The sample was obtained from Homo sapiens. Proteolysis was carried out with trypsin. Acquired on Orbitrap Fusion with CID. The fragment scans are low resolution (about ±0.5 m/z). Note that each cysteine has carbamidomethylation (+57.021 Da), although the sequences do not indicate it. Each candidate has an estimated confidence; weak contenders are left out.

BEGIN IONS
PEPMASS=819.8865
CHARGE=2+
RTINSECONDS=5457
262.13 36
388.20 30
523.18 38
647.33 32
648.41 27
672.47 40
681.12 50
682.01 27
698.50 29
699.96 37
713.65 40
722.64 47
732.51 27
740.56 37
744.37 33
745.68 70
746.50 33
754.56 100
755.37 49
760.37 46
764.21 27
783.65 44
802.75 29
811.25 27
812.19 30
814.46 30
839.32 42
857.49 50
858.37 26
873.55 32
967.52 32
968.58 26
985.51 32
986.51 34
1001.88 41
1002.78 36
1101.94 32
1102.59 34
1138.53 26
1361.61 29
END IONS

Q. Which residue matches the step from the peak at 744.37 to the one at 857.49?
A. The step is 113.12; leucine or isoleucine (L/I) has residue mass 113.08 and matches it.

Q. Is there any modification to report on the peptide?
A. Yes: oxidation on M10.

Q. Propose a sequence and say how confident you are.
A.
- EEELKDIQNM(+15.99)NFL [99%]

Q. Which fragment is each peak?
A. y9 = 1138.53; b3 = 388.20; b6 = 744.37; b7 = 857.49; b8 = 985.51; b12++ = 754.56; b8-H2O = 967.52; p-H2O++ = 811.25; b7 13C = 858.37

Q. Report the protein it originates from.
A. Kinectin (KTN1, Q86UP2), residues 634 to 646.

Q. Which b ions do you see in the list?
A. b3, b6, b7, b8 and b12.

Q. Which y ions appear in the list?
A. y9.